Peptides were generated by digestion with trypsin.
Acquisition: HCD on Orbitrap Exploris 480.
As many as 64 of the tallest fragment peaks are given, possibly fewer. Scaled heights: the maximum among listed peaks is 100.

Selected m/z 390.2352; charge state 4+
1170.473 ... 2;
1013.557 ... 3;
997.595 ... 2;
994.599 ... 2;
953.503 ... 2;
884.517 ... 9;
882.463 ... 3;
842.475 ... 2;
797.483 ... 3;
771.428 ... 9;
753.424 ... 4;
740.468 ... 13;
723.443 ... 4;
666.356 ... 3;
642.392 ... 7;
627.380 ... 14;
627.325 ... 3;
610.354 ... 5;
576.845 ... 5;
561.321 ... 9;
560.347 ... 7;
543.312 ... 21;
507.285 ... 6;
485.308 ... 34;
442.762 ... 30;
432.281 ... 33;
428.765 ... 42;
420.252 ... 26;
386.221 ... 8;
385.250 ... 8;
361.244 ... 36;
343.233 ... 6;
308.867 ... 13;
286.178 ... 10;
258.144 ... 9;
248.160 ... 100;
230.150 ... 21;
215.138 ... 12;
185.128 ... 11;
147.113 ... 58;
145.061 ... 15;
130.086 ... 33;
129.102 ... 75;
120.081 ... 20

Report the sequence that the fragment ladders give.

The precursor ion (m/z 390.2352, charge 4+) has a neutral mass of 1556.912 Da.

y ions read from the C-terminal end; the starting point is water plus a proton (19.018):
y1 147.113: +128.095 = K
y2 248.160: +101.047 = T
y3 361.244: +113.084 = L/I
y4 432.281: +71.037 = A
y5 561.321: +129.040 = E
MH+ exceeds the last y ion by 996.60, corresponding to unidentified residues

From the N-terminus, the b series, with one proton (1.007) as its origin:
b2 145.061: +144.054 = a gap that may be G + S (this step gives no order)
b3 258.144: +113.083 = L/I
b? 642.392: +384.248 = unidentified residues
b? 771.428: +129.036 = E
b? 884.517: +113.089 = L/I
b? 997.595: +113.078 = L/I

From these steps alone: {144.054}L{384.248}ELLEALTK. I and L are not distinguished.

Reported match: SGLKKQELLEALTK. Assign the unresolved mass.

- SG: calculated 144.053, observed 144.054
- KKQ: calculated 384.249, observed 384.248
The peptide's calculated mass is 1556.914 Da.

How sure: 0.99
Assignments: 129.10 [y1-H2O]; 130.09 [y1-NH3]; 145.06 [b2]; 147.11 [y1]; 185.13 [int. AL]; 215.14 [int. LT]; 230.15 [a3]; 248.16 [y2]; 258.14 [b3]; 286.18 [int. ALT]; 343.23 [y3-H2O]; 361.24 [y3]; 386.22 [b7++]; 432.28 [y4]; 442.76 [b8++]; 543.31 [y5-H2O]; 561.32 [y5]; 642.39 [b6]; 753.42 [b7-H2O]; 771.43 [b7]; 884.52 [b8]; 997.60 [b9]